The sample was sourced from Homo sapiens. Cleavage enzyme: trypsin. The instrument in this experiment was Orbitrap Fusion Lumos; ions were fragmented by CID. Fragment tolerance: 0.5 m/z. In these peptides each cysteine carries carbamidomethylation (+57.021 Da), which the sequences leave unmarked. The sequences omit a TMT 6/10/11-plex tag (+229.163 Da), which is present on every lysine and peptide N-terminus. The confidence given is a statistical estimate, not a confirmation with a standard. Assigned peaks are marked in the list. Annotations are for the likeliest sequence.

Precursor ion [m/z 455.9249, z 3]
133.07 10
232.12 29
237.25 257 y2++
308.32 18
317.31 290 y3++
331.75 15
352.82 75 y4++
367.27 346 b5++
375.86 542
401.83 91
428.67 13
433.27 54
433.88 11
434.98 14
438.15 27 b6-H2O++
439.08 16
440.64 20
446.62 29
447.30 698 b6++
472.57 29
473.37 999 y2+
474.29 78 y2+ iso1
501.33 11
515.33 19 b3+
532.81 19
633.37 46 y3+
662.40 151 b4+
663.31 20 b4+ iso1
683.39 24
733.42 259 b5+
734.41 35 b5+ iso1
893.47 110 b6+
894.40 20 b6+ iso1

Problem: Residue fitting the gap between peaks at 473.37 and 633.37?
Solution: A residue mass of 160.03, that of cysteine (C) with carbamidomethylation, matches the observed gap of 160.00.

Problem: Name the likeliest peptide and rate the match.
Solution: GDLFACPK (99%)

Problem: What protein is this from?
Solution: ADP-ribose glycohydrolase OARD1 (OARD1, Q9Y530), residues 19 to 26.

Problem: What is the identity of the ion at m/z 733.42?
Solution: m/z 733.42 is assigned as b5+, that is, the first 5 residues (GDLFA), charge 1+.

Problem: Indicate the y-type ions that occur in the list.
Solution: y2, y3 and y4.